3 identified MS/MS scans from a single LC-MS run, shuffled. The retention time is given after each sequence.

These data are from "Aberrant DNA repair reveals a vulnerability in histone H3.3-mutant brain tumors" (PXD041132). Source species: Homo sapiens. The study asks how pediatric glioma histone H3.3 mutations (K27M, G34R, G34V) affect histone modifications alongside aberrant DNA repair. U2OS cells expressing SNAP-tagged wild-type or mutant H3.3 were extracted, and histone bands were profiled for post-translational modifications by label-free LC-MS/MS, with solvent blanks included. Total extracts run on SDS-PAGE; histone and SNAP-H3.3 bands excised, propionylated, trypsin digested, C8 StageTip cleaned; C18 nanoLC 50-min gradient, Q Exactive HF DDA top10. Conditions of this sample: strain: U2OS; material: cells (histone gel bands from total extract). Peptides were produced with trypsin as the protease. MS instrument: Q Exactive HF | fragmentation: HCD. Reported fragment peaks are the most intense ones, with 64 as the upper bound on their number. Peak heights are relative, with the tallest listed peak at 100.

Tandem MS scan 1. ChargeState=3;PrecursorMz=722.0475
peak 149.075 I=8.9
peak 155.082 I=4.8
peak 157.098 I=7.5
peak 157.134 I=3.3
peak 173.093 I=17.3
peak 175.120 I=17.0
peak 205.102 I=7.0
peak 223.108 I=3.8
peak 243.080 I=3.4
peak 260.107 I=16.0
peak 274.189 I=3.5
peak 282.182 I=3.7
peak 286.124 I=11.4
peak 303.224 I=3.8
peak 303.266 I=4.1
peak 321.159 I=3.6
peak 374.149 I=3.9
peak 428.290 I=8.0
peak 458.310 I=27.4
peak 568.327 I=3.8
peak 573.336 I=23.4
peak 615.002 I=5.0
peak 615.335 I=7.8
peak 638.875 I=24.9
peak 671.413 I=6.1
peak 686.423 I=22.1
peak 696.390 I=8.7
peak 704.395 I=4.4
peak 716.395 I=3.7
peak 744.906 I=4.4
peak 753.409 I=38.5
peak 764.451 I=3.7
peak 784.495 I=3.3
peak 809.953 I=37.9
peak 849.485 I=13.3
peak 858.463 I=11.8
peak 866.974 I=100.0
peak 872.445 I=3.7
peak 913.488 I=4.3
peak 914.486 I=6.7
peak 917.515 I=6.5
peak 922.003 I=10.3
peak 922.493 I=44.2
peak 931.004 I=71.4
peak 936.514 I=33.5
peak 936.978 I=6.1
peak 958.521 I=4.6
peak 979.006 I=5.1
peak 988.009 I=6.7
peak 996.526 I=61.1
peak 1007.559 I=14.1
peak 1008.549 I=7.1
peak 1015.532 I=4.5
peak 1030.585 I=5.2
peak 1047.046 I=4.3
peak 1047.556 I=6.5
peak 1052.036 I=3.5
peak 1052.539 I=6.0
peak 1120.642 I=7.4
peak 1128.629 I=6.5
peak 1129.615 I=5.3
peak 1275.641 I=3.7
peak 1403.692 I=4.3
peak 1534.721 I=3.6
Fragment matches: 175.12 -> y1 +R, 274.19 -> y2 +V, 458.31 -> y3 +K[+56.0262], 573.34 -> y4 +D, 686.42 -> y5 +L, 849.49 -> y6 +Y, 936.51 -> y7 +S, 1007.56 -> y8 +A, 1120.64 -> y9 +L, 638.88 -> y10(2+) +R, 696.39 -> y11(2+) +D, 753.41 -> y12(2+) +N, 809.95 -> y13(2+) +L, 866.97 -> y14(2+) +N, 931.00 -> y15(2+) +Q, 996.53 -> y16(2+) +M, 1047.05 -> y17(2+) +T, 173.09 -> b2 +AT, 858.46 -> y14-NH3(2+), 922.00 -> y15-H2O(2+), 922.49 -> y15-NH3(2+), 988.01 -> y16-NH3(2+), 155.08 -> b2-H2O, 286.12 -> b3-H2O, 936.98 -> b16-H2O(2+), 260.11 -> int MQ, 374.15 -> int MQN, 1047.56 -> y17(2+)+i
Peptide: ATMQNLNDRLASYLDK[+56.0262]VR (confidence 0.90)
RT: 61.5 min

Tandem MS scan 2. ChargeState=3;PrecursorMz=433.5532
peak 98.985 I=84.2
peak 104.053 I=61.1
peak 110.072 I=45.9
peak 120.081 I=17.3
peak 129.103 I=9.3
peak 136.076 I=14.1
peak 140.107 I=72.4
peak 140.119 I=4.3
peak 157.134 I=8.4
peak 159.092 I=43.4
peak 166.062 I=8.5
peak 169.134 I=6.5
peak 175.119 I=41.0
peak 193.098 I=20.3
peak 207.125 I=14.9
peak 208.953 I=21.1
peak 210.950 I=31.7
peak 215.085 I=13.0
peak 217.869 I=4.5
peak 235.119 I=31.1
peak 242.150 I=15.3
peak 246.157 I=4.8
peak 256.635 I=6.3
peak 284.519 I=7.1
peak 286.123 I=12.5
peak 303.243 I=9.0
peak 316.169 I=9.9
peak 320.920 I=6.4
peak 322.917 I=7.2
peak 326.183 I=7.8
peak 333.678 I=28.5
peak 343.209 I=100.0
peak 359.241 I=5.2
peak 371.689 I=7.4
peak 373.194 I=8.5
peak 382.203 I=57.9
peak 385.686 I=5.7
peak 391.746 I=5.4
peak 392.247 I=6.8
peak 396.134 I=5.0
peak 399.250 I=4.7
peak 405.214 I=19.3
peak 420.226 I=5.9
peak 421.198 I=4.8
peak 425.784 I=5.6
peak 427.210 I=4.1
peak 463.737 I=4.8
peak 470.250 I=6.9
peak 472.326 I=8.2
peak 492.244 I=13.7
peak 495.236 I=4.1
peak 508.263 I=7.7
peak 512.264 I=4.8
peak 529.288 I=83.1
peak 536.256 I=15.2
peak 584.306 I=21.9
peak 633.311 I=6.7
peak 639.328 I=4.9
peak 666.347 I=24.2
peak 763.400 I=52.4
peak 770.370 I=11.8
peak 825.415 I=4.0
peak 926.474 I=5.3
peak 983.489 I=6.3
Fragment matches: 175.12 -> y1 +R, 246.16 -> y2 +A, 343.21 -> y3 +P, 529.29 -> y4 +W, 666.35 -> y5 +H, 333.68 -> y5(2+), 763.40 -> y6 +P, 382.20 -> y6(2+), 926.47 -> y7 +Y, 463.74 -> y7(2+), 983.49 -> y8 +G, 492.24 -> y8(2+), 584.31 -> y9(2+) +K[+56.0262], 316.17 -> b2 +MK[+56.0262], 373.19 -> b3 +G, 536.26 -> b4 +Y, 633.31 -> b5 +P, 770.37 -> b6 +H, 385.69 -> b6(2+), 326.18 -> y3-NH3, 512.26 -> y4-NH3, 256.64 -> y4-NH3(2+), 508.26 -> a4, 207.13 -> int PH-CO, 235.12 -> int PH, 242.15 -> int K[+56.0262]G, 405.21 -> int K[+56.0262]GY, 421.20 -> int PHW, 104.05 -> M immonium, 110.07 -> H immonium, 136.08 -> Y immonium, 159.09 -> W immonium
Peptide: MK[+56.0262]GYPHWPAR (confidence 0.85)
RT: 47.5 min

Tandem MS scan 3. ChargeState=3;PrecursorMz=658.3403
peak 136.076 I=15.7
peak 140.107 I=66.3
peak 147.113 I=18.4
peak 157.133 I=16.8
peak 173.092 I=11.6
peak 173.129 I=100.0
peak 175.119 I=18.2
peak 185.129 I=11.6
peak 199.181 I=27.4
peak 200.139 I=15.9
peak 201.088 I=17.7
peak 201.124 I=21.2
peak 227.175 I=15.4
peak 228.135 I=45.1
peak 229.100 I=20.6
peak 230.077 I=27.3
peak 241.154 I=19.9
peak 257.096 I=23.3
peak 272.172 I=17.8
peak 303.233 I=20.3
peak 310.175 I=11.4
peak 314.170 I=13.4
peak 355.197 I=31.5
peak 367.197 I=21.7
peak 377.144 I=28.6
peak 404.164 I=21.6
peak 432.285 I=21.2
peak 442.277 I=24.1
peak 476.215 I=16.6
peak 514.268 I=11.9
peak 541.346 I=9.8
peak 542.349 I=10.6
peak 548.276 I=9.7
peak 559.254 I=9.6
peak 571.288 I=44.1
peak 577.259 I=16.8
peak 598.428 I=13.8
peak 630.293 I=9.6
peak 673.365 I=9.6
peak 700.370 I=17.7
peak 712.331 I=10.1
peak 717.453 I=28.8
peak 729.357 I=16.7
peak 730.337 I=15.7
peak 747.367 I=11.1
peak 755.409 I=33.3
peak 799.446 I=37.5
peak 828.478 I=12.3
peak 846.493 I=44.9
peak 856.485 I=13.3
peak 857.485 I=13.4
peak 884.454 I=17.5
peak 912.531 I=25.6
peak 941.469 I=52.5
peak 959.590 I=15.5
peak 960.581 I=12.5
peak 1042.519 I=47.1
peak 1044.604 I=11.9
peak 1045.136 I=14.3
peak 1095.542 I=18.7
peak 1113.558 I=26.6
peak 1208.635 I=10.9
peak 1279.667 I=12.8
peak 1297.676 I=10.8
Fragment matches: 147.11 -> y1 +K, 310.18 -> y2 +Y, 367.20 -> y3 +G, 514.27 -> y4 +F, 571.29 -> y5 +G, 755.41 -> y6 +K[+56.0262], 884.45 -> y7 +E, 941.47 -> y8 +G, 1042.52 -> y9 +T, 1113.56 -> y10 +A, 1297.68 -> y12 +AL, 201.12 -> b2 +TV, 577.26 -> b5 +DNF, 747.37 -> b7 +VA, 1095.54 -> y10-H2O, 548.28 -> y10-H2O(2+), 1208.64 -> y11-H2O, 1279.67 -> y12-H2O, 559.25 -> b5-H2O, 729.36 -> b7-H2O, 730.34 -> b7-NH3, 173.13 -> a2, 377.14 -> int DNF, 476.22 -> int VDNF, 136.08 -> Y immonium
Peptide: TVDNFVALATGEK[+56.0262]GFGYK (confidence 0.90)
RT: 63.2 min